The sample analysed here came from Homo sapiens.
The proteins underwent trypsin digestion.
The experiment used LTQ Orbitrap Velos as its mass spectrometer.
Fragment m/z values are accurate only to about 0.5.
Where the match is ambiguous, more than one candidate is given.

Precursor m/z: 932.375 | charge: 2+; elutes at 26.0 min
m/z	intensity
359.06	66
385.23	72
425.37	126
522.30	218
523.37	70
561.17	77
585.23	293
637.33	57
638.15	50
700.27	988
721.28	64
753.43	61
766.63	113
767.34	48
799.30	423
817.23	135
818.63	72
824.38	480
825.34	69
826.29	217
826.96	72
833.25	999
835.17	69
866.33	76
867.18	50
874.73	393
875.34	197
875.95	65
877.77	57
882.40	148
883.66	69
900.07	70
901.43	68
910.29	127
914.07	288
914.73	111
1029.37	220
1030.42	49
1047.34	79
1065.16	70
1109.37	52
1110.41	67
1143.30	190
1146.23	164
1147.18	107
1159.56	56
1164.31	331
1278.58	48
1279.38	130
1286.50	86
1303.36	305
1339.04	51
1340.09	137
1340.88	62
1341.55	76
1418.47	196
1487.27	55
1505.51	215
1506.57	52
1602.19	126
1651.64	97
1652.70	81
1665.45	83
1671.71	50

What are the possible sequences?
VVC[+57.0215]SDC[+57.0215]NTEVDC[+57.0215]YSR
Match probability: 99%

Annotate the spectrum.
{"425.37": "y3", "585.23": "y4", "700.27": "y5", "799.30": "y6", "1029.37": "y8", "1143.30": "y9", "1303.36": "y10", "1418.47": "y11", "1505.51": "y12", "753.43": "y12++", "1665.45": "y13", "833.25": "y13++", "359.06": "b3", "561.17": "b5", "721.28": "b6", "835.17": "b7", "1065.16": "b9", "1164.31": "b10", "1279.38": "b11", "910.29": "y7-H2O", "1286.50": "y10-NH3", "824.38": "y13-H2O++", "817.23": "b7-H2O", "1047.34": "b9-H2O", "1146.23": "b10-H2O", "1671.71": "b14-H2O", "1030.42": "y8 13C", "1147.18": "b10-H2O 13C", "1506.57": "y12 13C"}

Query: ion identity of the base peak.
The peak at m/z 833.25 belongs to y13++, i.e. the last 13 residues (CSDCNTEVDCYSR), charge 2+.

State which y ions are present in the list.
y3, y4, y5, y6, y8, y9, y10, y11, y12 and y13.

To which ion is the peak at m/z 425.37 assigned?
m/z 425.37 = y3; the last 3 residues (YSR), charge 1+.